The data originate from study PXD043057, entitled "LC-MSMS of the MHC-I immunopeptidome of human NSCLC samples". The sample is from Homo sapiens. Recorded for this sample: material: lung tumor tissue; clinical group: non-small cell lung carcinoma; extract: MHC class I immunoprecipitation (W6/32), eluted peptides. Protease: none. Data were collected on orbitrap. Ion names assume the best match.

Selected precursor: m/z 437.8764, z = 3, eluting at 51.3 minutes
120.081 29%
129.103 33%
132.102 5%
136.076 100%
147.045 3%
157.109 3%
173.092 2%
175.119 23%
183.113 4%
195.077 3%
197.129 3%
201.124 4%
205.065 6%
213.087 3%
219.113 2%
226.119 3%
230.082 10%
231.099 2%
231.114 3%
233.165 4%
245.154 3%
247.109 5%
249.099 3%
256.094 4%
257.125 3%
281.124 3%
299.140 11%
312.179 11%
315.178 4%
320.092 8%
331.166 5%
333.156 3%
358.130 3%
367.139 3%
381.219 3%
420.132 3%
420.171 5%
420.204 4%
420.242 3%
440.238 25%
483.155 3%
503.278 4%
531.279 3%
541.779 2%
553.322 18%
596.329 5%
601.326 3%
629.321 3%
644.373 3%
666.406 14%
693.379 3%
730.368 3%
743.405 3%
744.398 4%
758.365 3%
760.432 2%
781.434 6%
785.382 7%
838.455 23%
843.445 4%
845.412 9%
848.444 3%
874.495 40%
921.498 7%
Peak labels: [(136.076, "Y immonium"), (440.238, "y3"), (838.455, "y7"), (175.119, "y1"), (553.322, "y4"), (666.406, "y5"), (299.140, "a2"), (312.179, "y2"), (320.092, "int. M[Oxidation]GD"), (921.498, "y8-CH4SO"), (205.065, "int. M[Oxidation]G"), (781.434, "y6"), (483.155, "int. YM[Oxidation]GD"), (157.109, "y1-H2O")]
Assignment: YYM[Oxidation]GDLIQHR
How sure: confident
Alternative assignments: none found
Elemental formula: C58H86N16O17S | Calculated monoisotopic mass: 1310.6078 Da | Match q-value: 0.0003 | Neutral mass: 1310.607 Da